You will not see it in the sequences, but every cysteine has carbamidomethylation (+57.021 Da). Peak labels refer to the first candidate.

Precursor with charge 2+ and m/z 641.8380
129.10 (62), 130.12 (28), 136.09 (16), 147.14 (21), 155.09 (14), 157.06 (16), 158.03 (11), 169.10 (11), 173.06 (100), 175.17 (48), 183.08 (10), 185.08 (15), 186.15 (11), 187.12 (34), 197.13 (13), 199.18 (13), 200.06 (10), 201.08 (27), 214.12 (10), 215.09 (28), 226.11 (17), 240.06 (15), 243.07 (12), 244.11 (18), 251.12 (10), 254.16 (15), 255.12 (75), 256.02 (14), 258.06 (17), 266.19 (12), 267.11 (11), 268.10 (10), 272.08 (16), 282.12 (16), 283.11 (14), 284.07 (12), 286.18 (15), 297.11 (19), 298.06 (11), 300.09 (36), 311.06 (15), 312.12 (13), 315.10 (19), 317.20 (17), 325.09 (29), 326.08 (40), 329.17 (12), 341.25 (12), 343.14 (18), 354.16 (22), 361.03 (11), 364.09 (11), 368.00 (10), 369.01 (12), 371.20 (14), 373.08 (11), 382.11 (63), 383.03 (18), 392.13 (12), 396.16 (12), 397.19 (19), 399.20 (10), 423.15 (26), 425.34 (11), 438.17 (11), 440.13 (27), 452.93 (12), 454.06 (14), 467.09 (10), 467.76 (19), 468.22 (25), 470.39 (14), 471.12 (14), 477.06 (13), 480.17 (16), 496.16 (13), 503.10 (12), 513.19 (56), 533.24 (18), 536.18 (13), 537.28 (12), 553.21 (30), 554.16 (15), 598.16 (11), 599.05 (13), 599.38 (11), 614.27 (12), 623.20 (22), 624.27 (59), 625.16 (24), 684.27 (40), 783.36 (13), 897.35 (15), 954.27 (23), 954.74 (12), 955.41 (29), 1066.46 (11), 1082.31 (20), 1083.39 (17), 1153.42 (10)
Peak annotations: 175.17 -> y(1); 440.13 -> y(3); 553.21 -> y(4); 684.27 -> y(5); 783.36 -> y(6); 392.13 -> y(6)^2; 897.35 -> y(7); 201.08 -> b(2); 329.17 -> b(3); 157.06 -> y(1)-H2O; 423.15 -> y(3)-NH3; 536.18 -> y(4)-NH3; 183.08 -> b(2)-H2O; 311.06 -> b(3)-H2O; 369.01 -> b(4)-NH3; 173.06 -> a(2); 554.16 -> y(4) M+1
Top hit: TVQGNVMLHQR (0.99)
Modified residues: none; Intensity explained: 22%; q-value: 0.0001; Protein match: Ribosomal-protein-serine acetyltransferase (rimL, P13857)

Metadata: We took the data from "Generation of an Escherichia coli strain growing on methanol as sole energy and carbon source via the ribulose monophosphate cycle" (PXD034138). Sampled organism(s): Escherichia coli. The study compares the proteome of an ancestral methanol-dependent Escherichia coli strain (BW25113 ΔfrmA ΔtpiA expressing mdh, hps and phi) grown on methanol plus pyruvate with that of an evolved synthetic methylotroph grown on methanol alone. Five biological replicate cultures per strain were harvested at mid-exponential phase and analysed by label-free proteomics. Recorded for this sample: material: cells. Protease for the digest: trypsin. Instrument | Orbitrap Fusion Lumos. The fragment scans are low resolution (about ±0.5 m/z).